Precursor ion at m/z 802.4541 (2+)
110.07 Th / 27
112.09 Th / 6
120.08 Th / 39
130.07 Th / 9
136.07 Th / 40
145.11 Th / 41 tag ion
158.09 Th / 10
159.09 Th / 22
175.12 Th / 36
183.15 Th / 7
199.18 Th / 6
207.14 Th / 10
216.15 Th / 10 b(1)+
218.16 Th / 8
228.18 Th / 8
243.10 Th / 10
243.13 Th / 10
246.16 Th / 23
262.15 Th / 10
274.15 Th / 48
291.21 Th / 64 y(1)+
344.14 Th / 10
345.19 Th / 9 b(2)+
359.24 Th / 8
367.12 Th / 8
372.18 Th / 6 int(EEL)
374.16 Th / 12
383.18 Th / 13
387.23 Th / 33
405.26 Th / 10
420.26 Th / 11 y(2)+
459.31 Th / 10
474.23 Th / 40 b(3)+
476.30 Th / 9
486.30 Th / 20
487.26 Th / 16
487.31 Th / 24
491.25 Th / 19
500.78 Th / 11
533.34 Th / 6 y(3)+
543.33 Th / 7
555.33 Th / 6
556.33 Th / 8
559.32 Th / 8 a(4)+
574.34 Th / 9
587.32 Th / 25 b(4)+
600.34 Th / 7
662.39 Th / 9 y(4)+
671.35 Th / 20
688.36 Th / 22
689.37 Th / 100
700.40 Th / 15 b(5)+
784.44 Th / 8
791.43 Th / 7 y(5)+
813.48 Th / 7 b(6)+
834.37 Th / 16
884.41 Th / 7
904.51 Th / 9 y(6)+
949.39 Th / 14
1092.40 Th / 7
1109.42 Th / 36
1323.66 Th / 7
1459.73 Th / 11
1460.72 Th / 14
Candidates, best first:
* [+144.1021]-AEELLLEEIEK[+144.1021] (0.99)
Modifications: an iTRAQ 4-plex tag on the N-terminus and an iTRAQ 4-plex tag on K11
Chemical formula: C66[13C]6H122N14[15N]2O24
Calculated mass: 1602.8960 Da
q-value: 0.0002
Species: Mus musculus
Observed mass: 1602.894 Da

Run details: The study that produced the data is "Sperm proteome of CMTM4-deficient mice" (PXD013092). The sample was sourced from Mus musculus. Conditions of this sample: material: sperm; itraq mix: Cmtm4 knockout and wild type. Enzymatic digestion was performed using trypsin. Mass spectrometer used: Q Exactive.